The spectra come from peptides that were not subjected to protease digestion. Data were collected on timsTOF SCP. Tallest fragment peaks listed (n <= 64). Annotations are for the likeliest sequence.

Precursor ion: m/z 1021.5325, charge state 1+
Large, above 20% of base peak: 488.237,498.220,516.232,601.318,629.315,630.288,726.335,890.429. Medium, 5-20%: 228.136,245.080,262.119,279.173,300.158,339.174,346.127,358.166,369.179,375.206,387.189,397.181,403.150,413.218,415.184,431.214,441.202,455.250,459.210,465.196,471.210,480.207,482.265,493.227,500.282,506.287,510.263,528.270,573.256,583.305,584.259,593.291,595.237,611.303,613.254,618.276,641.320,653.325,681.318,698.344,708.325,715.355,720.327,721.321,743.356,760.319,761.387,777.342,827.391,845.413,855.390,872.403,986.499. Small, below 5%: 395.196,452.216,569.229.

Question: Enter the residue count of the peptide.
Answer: 9 residues.

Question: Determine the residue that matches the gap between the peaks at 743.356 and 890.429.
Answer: A difference of 147.073 is observed; it matches phenylalanine (F), residue mass 147.068.

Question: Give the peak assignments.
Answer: y2 +FL 279.173, b4 387.189, b5 +E 516.232, b6 +I 629.315, b7 +N 743.356, b8 +F 890.429, y3-H2O 375.206, b4-H2O 369.179, b5-H2O 498.220, b6-H2O 611.303, b7-NH3 726.335, a5 488.237, a6 601.318, a7 715.355, internal TDE 346.127, internal DEI 358.166, internal LTDE 459.210

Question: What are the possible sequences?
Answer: GLTDEINFL
Match probability: 0.98
Competing matches: -

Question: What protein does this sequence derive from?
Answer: Keratin, type II cytoskeletal 8 (KRT8, P05787), residues 216 to 224.

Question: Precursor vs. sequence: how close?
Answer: By calculation the m/z is 1021.5201, which means an error of +12.2 ppm.

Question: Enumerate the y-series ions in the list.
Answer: y2.

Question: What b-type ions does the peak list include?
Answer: b4, b5, b6, b7 and b8.